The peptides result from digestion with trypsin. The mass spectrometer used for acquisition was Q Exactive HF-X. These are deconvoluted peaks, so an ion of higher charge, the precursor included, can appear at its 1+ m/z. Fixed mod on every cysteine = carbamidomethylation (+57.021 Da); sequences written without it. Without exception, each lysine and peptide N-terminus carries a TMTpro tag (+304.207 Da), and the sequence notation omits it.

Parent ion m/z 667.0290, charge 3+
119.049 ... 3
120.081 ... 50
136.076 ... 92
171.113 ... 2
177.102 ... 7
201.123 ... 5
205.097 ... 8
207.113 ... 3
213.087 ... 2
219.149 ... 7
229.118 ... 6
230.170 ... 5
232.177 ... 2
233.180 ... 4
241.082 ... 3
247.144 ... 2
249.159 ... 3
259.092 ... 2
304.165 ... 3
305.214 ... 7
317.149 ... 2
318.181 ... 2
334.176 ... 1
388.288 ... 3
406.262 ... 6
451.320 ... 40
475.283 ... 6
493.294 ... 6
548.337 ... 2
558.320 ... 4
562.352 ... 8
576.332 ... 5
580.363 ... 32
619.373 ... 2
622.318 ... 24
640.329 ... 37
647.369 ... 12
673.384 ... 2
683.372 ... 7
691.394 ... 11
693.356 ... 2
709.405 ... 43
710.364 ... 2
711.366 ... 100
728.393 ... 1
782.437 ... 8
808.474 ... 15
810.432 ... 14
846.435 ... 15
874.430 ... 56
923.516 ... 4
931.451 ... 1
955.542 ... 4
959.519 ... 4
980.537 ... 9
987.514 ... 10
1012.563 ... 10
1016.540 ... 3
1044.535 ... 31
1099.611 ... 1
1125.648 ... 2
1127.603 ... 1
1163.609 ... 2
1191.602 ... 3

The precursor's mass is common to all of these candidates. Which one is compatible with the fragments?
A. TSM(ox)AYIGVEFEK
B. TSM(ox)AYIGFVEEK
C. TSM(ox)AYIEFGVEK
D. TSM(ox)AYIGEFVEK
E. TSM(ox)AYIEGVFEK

B fits best. b and y ions with a match: 12 for A, 15 for B, 10 for C, 12 for D and 10 for E.

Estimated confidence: confident
Marked peaks: imm F = 120.081; imm Y = 136.076; IG internal = 171.113; GF-28 internal = 177.102; VE-28 internal = 201.123; GF internal = 205.097; FV-28 internal = 219.149; VE internal = 229.118; EE-18 internal = 241.082; FV internal = 247.144; EE internal = 259.092; GFV internal = 304.165; cleaved tag = 305.214; IGF internal = 318.181; YIG internal = 334.176; b(1) = 406.262; y(1) = 451.320; b(2)-18 = 475.283; b(2) = 493.294; y(2)-18 = 562.352; b(3)-64 = 576.332; y(2) = 580.363; b(3)-18 = 622.318; b(3) = 640.329; b(4)-64 = 647.369; a(4) = 683.372; y(3)-18 = 691.394; b(4)-18 = 693.356; y(3) = 709.405; b(4) = 711.366; y(4) = 808.474; b(5)-64 = 810.432; a(5) = 846.435; b(5) = 874.430; b(6)-64 = 923.516; y(5) = 955.542; a(6) = 959.519; b(7)-64 = 980.537; b(6) = 987.514; y(6) = 1012.563; a(7) = 1016.540; b(7) = 1044.535; y(7) = 1125.648; b(8)-64 = 1127.603; a(8) = 1163.609; b(8) = 1191.602